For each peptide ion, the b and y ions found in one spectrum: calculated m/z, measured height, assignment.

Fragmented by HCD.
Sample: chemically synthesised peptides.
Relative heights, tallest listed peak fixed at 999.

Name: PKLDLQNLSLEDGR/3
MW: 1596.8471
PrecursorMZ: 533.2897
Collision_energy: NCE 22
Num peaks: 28
226.15 30 b2
232.14 70 y2
295.15 80 y5²⁺
338.67 70 y6²⁺
347.17 90 y3
348.21 50 b6²⁺
395.21 50 y7²⁺
405.23 190 b7²⁺
452.23 30 y8²⁺
454.27 40 b4
461.77 370 b8²⁺
476.21 350 y4
505.29 180 b9²⁺
516.26 20 y9²⁺
561.83 40 b10²⁺
567.35 40 b5
572.80 10 y10²⁺
589.29 420 y5
626.35 40 b11²⁺
676.33 999 y6
683.86 50 b12²⁺
686.86 20 y12²⁺
695.41 70 b6
789.41 90 y7
809.45 180 b7
903.45 100 y8
922.54 60 b8
1009.57 40 b9

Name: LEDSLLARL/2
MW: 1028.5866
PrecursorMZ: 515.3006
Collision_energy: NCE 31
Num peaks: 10
132.10 130 y1
243.13 320 b2
358.16 70 b3
359.24 130 y3
472.32 260 y4
585.41 160 y5
672.44 270 y6
787.47 999 y7
898.50 110 b8
916.51 410 y8

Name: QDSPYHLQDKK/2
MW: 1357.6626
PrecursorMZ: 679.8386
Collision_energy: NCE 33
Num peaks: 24
147.11 559 y1
244.09 350 b2
275.21 999 y2
331.12 210 b3
384.72 70 y6²⁺
390.23 160 y3
428.18 40 b4
466.25 30 y7²⁺
514.78 380 y8²⁺
518.29 210 y4
558.30 659 y9²⁺
591.24 40 b5
606.79 120 b10²⁺
615.81 80 y10²⁺
631.38 410 y5
728.30 70 b6
768.44 420 y6
841.38 310 b7
931.50 190 y7
1028.55 589 y8
1084.47 180 b9
1115.58 310 y9
1212.56 60 b10
1230.61 140 y10

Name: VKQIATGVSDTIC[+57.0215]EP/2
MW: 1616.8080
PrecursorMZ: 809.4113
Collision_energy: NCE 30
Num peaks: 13
228.17 170 b2
356.23 240 b3
405.14 599 y3
469.31 130 b4
540.35 500 b5
550.80 220 b11²⁺
641.40 470 b6
698.42 210 b7
797.49 999 b8
884.52 240 b9
999.55 440 b10
1100.59 609 b11
1213.68 659 b12

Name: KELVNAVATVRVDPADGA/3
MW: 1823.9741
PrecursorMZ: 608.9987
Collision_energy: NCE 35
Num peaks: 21
147.08 999 y2
258.14 219 b2
262.10 219 y3
328.19 187 b6²⁺
371.23 250 b3
413.25 62 b8²⁺
430.19 219 y5
470.30 219 b4
513.30 125 b10²⁺
584.34 312 b5
591.35 94 b11²⁺
655.38 718 b6
698.40 749 b13²⁺
746.93 94 b14²⁺
754.45 281 b7
782.45 219 b15²⁺
825.48 125 b8
839.96 219 b16²⁺
848.95 156 y17²⁺
1000.51 125 y10
1071.54 156 y11

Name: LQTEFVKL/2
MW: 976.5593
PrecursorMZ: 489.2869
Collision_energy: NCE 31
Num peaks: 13
132.10 60 y1
242.15 559 b2
260.20 410 y2
343.20 50 b3
359.27 110 y3
423.74 180 b7²⁺
432.74 60 y7²⁺
506.33 130 y4
619.31 20 b5
635.38 110 y5
736.42 999 y6
846.47 50 b7
864.48 170 y7

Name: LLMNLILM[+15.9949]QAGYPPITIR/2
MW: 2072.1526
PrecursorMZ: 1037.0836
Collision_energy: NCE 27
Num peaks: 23
175.12 70 y1
227.18 60 b2
288.20 30 y2
358.22 10 b3
389.25 200 y3
472.26 100 b4
585.34 160 b5
599.39 60 y5
696.44 999 y6
698.43 90 b6
811.51 40 b7
859.50 90 y7
916.53 280 y8
958.55 40 b8
987.56 200 y9
1086.60 40 b9
1115.62 170 y10
1157.64 70 b10
1214.66 50 b11
1262.66 180 y11
1375.74 300 y12
1377.73 70 b12
1488.82 130 y13

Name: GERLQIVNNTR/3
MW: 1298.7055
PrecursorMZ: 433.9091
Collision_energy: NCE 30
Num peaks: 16
175.12 70 y1
187.07 20 b2
276.17 50 y2
292.66 110 b5²⁺
343.17 60 b3
349.20 20 b6²⁺
390.21 140 y3
456.26 60 b4
479.28 10 y8²⁺
504.25 999 y4
557.33 70 y9²⁺
584.32 579 b5
603.32 450 y5
697.40 400 b6
716.40 120 y6
796.47 30 b7

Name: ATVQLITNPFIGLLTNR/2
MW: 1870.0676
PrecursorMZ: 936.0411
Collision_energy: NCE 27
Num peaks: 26
173.09 20 b2
175.12 20 y1
272.16 20 b3
390.21 110 y3
400.22 150 b4
503.29 120 y4
513.30 330 b5
515.81 10 y9²⁺
616.38 30 y5
626.39 150 b6
673.40 350 y6
727.43 70 b7
736.44 10 y13²⁺
800.46 50 y14²⁺
841.48 70 b8
850.00 10 y15²⁺
933.55 50 y8
1030.60 999 y9
1085.60 20 b10
1144.65 390 y10
1198.68 20 b11
1245.69 859 y11
1358.78 420 y12
1368.79 30 b13
1471.86 160 y13
1599.92 30 y14

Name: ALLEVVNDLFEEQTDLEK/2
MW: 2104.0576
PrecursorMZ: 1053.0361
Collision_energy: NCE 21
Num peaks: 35
147.11 190 y1
185.13 140 b2
276.16 240 y2
298.21 180 b3
389.24 200 y3
427.26 549 b4
504.27 250 y4
526.32 999 b5
605.31 340 y5
625.39 759 b6
733.37 330 y6
739.43 190 b7
790.38 20 y13²⁺
839.91 50 y14²⁺
854.46 360 b8
862.42 460 y7
904.43 150 y15²⁺
960.98 250 y16²⁺
967.55 390 b9
991.46 709 y8
1114.61 250 b10
1138.53 819 y9
1243.66 180 b11
1251.61 360 y10
1366.64 360 y11
1372.70 120 b12
1480.68 919 y12
1500.76 80 b13
1579.75 699 y13
1601.81 60 b14
1678.82 230 y14
1716.83 60 b15
1807.86 70 y15
1829.92 50 b16
1958.96 60 b17

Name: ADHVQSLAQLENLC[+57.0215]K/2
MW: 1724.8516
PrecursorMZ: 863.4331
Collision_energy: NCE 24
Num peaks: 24
147.11 90 y1
307.14 350 y2
324.13 739 b3
420.23 150 y3
423.20 629 b4
534.27 310 y4
551.26 400 b5
638.29 200 b6
663.31 250 y5
751.37 250 b7
770.40 999 y13²⁺
776.40 270 y6
822.41 330 b8
904.46 250 y7
950.47 210 b9
975.49 559 y8
1063.55 200 b10
1088.58 240 y9
1175.61 420 y10
1192.60 180 b11
1303.67 769 y11
1306.64 100 b12
1402.74 250 y12
1419.72 270 b13

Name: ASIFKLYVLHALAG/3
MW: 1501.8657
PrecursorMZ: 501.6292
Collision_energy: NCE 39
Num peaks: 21
147.08 999 y2
159.08 953 b2
260.16 70 y3
272.16 256 b3
331.20 93 y4
419.23 186 b4
468.26 627 y5
542.83 93 y10²⁺
547.32 139 b5
581.34 349 y6
586.84 767 b10²⁺
622.36 174 b11²⁺
660.41 430 b6
680.41 81 y7
823.47 290 b7
843.47 151 y8
922.54 441 b8
956.56 163 y9
1035.62 859 b9
1084.65 81 y10
1231.72 46 y11

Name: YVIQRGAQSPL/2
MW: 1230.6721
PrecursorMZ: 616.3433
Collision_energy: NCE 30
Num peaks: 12
229.15 999 y2
263.14 240 b2
316.19 220 y3
534.81 30 y10²⁺
660.38 40 b5
728.40 60 y7
788.44 90 b7
856.46 150 y8
916.50 260 b8
969.55 350 y9
1003.53 569 b9
1068.62 50 y10

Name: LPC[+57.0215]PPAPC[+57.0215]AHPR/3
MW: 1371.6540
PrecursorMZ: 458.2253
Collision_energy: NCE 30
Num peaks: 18
175.12 130 y1
211.14 60 b2
272.17 100 y2
369.18 370 y6²⁺
371.17 100 b3
404.70 30 y7²⁺
409.23 50 y3
453.22 180 y8²⁺
468.23 70 b4
480.27 100 y4
501.75 999 y9²⁺
581.77 20 y10²⁺
636.32 90 b6
640.30 130 y5
737.35 260 y6
808.39 40 y7
905.44 130 y8
1002.49 20 y9